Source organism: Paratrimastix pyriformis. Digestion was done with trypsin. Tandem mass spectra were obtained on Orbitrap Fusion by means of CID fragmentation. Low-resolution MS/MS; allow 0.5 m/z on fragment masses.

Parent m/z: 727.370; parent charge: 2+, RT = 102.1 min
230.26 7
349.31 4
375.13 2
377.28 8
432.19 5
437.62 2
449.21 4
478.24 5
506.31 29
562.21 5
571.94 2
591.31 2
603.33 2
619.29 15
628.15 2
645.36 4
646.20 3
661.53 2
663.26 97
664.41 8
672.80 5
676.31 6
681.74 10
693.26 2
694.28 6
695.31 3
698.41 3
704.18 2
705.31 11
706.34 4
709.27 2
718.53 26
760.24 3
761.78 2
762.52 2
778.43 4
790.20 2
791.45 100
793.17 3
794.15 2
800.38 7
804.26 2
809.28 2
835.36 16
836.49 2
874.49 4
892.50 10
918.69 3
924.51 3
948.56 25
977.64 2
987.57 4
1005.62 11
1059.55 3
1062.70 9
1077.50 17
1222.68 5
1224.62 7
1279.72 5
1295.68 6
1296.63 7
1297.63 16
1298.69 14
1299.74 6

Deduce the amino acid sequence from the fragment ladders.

Precursor m/z 727.370, charge 2+, neutral mass 1452.725 Da.

y-ion series, C-terminus onward, starting at 19.018 (water plus a proton):
y ion 449.21: +430.19 = an unread stretch
y ion 562.21: +113.00 = L/I
y ion 663.26: +101.05 = T
y ion 778.43: +115.17 = D
y ion 835.36: +56.93 = G
y ion 948.56: +113.20 = L/I
y ion 1077.50: +128.94 = E
Interval from the last y ion to the full peptide (MH+): 376.23 = F with the terminal +229.16

b series, N-terminal end first, starting from the mass of a proton (1.007):
b1 377.28: +376.27 = F with the terminal +229.16
b2 506.31: +129.03 = E
b3 619.29: +112.98 = L/I
b4 676.31: +57.02 = G
b5 791.45: +115.14 = D
b6 892.50: +101.05 = T
b7 1005.62: +113.12 = L/I
b8 1062.70: +57.08 = G
b9 1222.68: +159.98 = C(+57.02)
b10 1279.72: +57.04 = G
Last b -> MH+ - H2O (whole peptide): 156.00 = R

So the match is (tmt)-FELGDTLGC(cam)GR, and its mass works out to 1452.723 Da. The ladders do not distinguish L from I.

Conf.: confident
Fragment ions:
  449.21 y4
  562.21 y5
  663.26 y6
  778.43 y7
  835.36 y8
  948.56 y9
  1077.50 y10
  377.28 b1
  506.31 b2
  619.29 b3
  676.31 b4
  791.45 b5
  892.50 b6
  1005.62 b7
  1062.70 b8
  1222.68 b9
  1279.72 b10
  375.13 y3-NH3
  432.19 y4-NH3
  645.36 y6-H2O
  1059.55 y10-H2O
  874.49 b6-H2O
  987.57 b7-H2O
  349.31 a1
  478.24 a2
  591.31 a3
  977.64 a7
  718.53 prec-H2O++
  664.41 y6 M+1
  836.49 y8 M+1